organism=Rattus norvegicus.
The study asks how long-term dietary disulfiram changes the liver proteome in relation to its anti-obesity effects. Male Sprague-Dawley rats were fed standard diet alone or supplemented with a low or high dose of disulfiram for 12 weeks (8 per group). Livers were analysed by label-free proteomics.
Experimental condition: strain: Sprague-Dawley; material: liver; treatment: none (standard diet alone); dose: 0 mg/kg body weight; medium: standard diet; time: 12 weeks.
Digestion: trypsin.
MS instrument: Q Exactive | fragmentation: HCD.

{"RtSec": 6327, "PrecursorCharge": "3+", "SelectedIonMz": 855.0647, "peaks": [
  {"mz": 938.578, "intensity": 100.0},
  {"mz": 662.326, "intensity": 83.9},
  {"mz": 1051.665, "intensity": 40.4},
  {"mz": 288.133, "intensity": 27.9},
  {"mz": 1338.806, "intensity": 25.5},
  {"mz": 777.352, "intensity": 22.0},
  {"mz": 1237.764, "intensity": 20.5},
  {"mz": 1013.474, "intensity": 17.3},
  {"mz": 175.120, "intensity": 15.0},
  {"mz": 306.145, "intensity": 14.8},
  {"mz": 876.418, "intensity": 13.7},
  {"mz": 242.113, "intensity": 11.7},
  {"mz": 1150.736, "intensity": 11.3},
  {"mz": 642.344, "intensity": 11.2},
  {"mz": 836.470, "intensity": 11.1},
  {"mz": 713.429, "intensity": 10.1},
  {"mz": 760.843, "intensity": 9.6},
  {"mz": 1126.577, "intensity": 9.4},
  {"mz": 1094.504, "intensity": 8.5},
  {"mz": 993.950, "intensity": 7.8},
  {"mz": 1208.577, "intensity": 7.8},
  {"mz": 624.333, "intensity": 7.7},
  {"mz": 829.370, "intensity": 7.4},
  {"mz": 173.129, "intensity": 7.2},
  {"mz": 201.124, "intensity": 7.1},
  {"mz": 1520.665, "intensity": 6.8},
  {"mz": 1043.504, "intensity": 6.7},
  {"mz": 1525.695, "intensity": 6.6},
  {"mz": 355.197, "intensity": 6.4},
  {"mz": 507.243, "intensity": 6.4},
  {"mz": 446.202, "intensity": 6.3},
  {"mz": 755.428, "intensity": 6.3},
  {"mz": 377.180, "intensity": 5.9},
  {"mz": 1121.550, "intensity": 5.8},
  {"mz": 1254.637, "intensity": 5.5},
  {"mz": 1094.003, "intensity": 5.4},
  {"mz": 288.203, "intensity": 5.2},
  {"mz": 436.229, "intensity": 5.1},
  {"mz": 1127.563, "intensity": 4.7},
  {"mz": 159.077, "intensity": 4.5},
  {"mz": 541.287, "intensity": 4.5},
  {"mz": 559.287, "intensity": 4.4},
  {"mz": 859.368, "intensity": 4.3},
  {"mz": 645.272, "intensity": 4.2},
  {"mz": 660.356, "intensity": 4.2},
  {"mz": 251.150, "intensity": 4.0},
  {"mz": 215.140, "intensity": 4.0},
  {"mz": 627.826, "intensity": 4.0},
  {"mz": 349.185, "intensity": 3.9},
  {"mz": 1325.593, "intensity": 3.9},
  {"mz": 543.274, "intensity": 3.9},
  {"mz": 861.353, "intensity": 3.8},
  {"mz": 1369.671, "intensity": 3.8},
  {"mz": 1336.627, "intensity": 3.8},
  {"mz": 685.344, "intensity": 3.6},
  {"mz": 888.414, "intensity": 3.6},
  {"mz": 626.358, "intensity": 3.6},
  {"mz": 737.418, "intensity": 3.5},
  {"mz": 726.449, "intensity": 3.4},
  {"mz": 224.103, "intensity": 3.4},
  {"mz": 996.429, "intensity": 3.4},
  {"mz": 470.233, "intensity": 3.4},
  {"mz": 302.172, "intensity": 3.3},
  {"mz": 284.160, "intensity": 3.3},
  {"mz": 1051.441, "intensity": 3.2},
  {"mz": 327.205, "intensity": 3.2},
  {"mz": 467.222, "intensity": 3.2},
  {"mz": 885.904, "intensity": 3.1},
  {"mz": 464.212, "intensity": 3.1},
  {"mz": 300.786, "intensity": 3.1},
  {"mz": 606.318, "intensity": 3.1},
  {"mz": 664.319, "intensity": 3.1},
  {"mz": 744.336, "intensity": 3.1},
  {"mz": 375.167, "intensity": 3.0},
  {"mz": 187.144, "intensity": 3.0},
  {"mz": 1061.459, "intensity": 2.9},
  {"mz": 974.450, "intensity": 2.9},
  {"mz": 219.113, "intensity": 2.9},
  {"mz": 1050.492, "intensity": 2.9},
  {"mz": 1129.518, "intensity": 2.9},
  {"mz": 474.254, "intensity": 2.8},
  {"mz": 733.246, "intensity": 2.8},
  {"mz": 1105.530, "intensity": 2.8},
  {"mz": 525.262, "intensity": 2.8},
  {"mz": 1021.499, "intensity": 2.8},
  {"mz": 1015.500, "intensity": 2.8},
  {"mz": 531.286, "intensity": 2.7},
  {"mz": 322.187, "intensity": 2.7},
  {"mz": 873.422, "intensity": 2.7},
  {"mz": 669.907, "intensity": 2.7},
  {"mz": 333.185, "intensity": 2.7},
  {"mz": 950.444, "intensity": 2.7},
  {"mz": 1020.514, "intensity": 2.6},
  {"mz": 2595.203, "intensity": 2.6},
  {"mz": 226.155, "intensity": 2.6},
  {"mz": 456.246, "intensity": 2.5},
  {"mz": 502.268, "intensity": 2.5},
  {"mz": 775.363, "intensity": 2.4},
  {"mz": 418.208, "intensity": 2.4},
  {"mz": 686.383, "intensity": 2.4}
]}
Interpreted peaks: y1 +R (175.12), y2 +F (322.19), y3 +N (436.23), y5 +PE (662.33), y6 +D (777.35), y7 +V (876.42), y8 +H (1013.47), y8²⁺ (507.24), y9 +L (1126.58), y10 +K (1254.64), y10²⁺ (627.83), y11 +D (1369.67), y11²⁺ (685.34), y12 +C(triox) (1520.67), y12²⁺ (760.84), y13²⁺ +H (829.37), y14²⁺ +L (885.90), y15²⁺ +E (950.44), y16²⁺ +S (993.95), y17²⁺ +L (1050.49), y18²⁺ +S (1094.00), y19²⁺ +A (1129.52), b2 +GT (159.08), b3 +F (306.15), b4 +A (377.18), b5 +S (464.21), b7 +LS (664.32), b10 +ELH (1043.50), b3-H2O (288.13), b5-H2O (446.20), b6-H2O (559.29), b8-H2O (775.36), a4 (349.19), internal SL-CO (173.13), internal SL (201.12), internal FA (219.11), internal LH (251.15), internal SELH (467.22), y18²⁺ 13C (1094.50)
First choice: GTFASLSELHC(triox)DKLHVDPENFR
Chance of being right: 90%
Modified residues: trioxidation on C11 | Formula: C110H167N31O38S | Theoretical neutral mass: 2562.1809 Da | Share of listed intensity explained: 45% | Bond coverage: 19 of 21 | Order not fixed by the main ion series: G1-T2, P18-E19